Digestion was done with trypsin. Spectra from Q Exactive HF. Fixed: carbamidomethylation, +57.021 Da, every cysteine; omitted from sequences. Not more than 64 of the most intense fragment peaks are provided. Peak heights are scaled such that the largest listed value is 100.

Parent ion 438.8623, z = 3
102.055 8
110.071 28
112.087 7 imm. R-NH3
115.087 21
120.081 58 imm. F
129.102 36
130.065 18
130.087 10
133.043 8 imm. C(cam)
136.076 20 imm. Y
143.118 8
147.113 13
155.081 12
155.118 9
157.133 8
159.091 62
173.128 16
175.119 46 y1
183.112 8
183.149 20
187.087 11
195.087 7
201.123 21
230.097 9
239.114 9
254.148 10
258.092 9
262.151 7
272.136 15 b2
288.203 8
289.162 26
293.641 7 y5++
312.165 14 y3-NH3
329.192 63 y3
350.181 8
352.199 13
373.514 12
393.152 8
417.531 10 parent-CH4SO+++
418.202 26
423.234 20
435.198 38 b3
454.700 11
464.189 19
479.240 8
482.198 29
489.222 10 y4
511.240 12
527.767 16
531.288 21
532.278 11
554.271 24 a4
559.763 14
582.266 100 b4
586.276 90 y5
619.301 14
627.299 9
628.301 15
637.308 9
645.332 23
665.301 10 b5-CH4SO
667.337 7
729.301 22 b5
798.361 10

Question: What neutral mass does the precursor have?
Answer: (m/z − 1.00728) × 3 = 1313.565 Da.

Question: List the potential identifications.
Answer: RDYFM[Oxidation]PCPGR (confidence 0.99)

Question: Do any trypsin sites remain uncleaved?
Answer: 1, namely after R1.

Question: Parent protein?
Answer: Hemopexin (HPX, P02790), residues 225 to 234.

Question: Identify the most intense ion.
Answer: The peak at m/z 582.266 is the ion b4, which here means the first 4 residues (RDYF), charge 1+.